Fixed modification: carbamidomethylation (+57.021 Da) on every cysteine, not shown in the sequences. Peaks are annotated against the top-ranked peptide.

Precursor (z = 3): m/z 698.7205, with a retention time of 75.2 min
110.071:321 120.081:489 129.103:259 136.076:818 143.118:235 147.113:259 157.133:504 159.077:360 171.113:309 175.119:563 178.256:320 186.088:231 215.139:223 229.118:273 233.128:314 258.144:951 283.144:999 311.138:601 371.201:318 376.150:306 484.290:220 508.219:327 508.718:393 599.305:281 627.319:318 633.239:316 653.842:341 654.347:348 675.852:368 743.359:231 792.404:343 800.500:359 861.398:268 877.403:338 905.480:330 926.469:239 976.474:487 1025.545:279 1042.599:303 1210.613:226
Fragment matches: y1 (175.12); y7 (800.50); y10 (1042.60); b8 (792.40); b9 (905.48); y9-H2O²⁺ (484.29); immonium H (110.07); immonium F (120.08)
ID: GAVAHQEVIFGGQGQLLTIR [good, 85%]
Elemental formula: C93H152N28O27; Intensity explained: 20%; Cleavages seen: 5 of 19; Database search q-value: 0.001; Neutral mass: 2093.140 Da; Specificity: one end was not made by the enzyme; Order not shown by the fragments: G1-V8, G11-Q13, G14-I19

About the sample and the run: Sample organism: Moorella thermoacetica ATCC 39073. Recorded for this sample: strain: ATCC 39073. The peptides result from digestion with trypsin. The fragmentation method was HCD, and the measurements were made on Orbitrap Fusion Lumos.